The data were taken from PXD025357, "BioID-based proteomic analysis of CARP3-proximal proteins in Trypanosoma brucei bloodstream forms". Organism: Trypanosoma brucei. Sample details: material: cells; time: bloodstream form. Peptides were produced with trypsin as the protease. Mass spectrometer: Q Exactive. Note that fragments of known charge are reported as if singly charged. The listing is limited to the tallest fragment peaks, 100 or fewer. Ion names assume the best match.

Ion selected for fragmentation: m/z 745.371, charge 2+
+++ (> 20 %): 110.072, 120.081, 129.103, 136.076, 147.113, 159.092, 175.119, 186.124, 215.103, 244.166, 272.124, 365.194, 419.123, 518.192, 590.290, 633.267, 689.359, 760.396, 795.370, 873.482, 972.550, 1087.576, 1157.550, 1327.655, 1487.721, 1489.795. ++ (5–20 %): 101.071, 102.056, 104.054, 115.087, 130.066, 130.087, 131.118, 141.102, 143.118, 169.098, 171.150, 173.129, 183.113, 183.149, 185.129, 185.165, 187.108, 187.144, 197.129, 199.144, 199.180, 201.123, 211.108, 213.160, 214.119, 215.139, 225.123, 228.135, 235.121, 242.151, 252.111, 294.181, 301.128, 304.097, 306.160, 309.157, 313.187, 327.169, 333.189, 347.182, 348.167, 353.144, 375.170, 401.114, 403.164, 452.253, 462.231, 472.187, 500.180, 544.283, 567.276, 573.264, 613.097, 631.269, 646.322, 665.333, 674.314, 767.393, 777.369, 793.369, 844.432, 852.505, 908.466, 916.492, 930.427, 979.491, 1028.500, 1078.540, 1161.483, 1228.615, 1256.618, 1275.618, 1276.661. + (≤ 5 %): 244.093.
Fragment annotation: 101.071: Imm-Q, 102.056: Imm-E, 104.054: Imm-M, 175.119: y1, 187.108: a2, 215.103: b2, 272.124: b3, 304.097: internal-DGM, 333.189: y3, 375.170: a4, 403.164: b4, 419.123: internal-DGMD, 462.231: y4, 500.180: b5-H2O, 518.192: b5, 573.264: y5-NH3, 590.290: y5, 689.359: y6, 760.396: y7, 873.482: y8, 972.550: y9, 1087.576: y10, 1157.550: b11
Interpretation: VDGMDVLAVQEGTR
Match probability: 99%
Mods: none; Theoretical neutral mass: 1488.7242 Da; Bond coverage: 11 of 13; Species: Trypanosoma brucei; Measured neutral mass: 1488.727 Da